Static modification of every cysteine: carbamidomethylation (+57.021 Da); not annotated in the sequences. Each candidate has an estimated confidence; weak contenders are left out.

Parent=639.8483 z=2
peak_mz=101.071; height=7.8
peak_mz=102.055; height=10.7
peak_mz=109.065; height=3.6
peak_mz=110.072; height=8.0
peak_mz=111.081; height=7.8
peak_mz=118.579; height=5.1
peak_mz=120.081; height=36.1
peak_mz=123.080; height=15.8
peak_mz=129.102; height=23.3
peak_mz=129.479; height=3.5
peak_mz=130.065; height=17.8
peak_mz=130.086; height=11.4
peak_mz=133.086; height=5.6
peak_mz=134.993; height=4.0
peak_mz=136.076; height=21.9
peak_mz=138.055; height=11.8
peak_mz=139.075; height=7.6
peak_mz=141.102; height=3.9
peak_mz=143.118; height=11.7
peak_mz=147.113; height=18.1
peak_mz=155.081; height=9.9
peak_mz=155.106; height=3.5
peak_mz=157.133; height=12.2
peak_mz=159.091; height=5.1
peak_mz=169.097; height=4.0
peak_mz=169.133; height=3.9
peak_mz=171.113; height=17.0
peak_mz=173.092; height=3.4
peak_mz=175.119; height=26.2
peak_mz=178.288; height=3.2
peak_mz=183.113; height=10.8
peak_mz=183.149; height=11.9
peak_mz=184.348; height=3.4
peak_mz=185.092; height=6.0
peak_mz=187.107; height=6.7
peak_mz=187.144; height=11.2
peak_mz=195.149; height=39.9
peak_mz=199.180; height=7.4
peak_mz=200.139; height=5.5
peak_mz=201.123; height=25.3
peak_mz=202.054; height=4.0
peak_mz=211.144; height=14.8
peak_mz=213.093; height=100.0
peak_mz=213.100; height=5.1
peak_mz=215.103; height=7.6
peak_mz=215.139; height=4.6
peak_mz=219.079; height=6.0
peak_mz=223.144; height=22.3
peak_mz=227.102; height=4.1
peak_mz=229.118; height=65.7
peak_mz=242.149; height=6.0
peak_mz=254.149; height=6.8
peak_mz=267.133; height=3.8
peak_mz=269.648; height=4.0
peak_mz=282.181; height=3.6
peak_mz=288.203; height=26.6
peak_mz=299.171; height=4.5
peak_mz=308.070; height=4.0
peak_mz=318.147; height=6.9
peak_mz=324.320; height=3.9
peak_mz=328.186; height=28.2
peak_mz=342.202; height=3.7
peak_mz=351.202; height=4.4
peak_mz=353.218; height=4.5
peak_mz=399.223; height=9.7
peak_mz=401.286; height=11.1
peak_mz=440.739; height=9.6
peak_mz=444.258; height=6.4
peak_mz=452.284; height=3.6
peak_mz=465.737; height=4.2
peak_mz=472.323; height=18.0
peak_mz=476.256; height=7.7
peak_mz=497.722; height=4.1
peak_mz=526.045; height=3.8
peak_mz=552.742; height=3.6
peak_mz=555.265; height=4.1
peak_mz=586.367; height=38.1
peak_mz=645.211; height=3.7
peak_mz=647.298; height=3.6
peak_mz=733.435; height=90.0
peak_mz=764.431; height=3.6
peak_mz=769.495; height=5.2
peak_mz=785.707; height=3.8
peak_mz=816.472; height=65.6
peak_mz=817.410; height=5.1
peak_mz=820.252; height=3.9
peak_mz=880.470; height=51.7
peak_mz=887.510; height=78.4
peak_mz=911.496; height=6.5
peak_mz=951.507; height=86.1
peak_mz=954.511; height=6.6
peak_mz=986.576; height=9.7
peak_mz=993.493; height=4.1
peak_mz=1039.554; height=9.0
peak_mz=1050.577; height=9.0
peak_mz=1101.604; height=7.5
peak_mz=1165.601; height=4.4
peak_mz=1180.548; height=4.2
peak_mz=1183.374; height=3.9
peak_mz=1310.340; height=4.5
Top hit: LDVAM(ox)FNAILR, 99%
Molecular formula: C57H95N15O16S; Monoisotopic mass: 1277.6802 Da; Mass error: +1.4 ppm; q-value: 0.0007; Precursor neutral mass: 1277.682 Da
Marked peaks: y(6) (733.44), y(8) (951.51), y(8)-CH4SO (887.51), b(2) (229.12), y(7)-CH4SO (816.47), y(7) (880.47), y(5) (586.37), imm. F (120.08), b(3) (328.19), y(2) (288.20), y(1) (175.12), a(2) (201.12), y(4) (472.32), y(3) (401.29), y(9)-CH4SO (986.58), b(4) (399.22), y(7)++ (440.74), y(9) (1050.58), y(8)++ (476.26), y(10)-CH4SO (1101.60), internal VAM(ox) (318.15), y(8)-CH4SO++ (444.26), internal NAI (299.17), y(10) (1165.60)

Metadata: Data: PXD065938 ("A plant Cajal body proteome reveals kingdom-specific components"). The sample derives from Nicotiana benthamiana. Protease used: trypsin. The software merged each recognised isotope cluster into one peak at charge 1.